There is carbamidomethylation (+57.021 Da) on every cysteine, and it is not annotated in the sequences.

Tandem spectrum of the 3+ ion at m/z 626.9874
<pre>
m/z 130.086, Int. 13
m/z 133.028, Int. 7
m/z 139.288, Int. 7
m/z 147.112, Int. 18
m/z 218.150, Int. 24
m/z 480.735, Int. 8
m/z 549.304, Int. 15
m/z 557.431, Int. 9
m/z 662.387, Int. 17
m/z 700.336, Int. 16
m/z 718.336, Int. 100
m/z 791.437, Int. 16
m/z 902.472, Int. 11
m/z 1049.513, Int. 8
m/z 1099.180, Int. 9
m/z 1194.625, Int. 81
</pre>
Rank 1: HRHTGEIEQELSMIAK, 0.90
Modifications: none
Molecular formula: C79H131N25O26S
Protein: Putative [LysW]-L-2-aminoadipate/[LysW]-L-glutamate phosphate reductase (argC, A0A060HRX8)
Protein positions: 208-223
Protein's organism: Nitrososphaera viennensis
Observed mass: 1877.940 Da
Order not fixed by the main ion series: H1-E6, I7-E8, S12-I14
What each peak is: 147.112 -> y1; 218.150 -> y2; 549.304 -> y5; 662.387 -> y6; 791.437 -> y7; 718.336 -> b6; 480.735 -> b8^2; 130.086 -> y1-NH3; 902.472 -> y8-NH3

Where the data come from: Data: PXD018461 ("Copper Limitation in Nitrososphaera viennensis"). Taxon: Nitrososphaera viennensis EN76. The sample: strain: EN76; material: cells; treatment: copper limitation (TETA chelator); time: 13 days; extract: TRIzol protein extract. The sample was digested using trypsin. The mass spectrometer used for acquisition was Q Exactive Plus. Where isotope peaks gave a fragment's charge, it was converted to its singly charged m/z.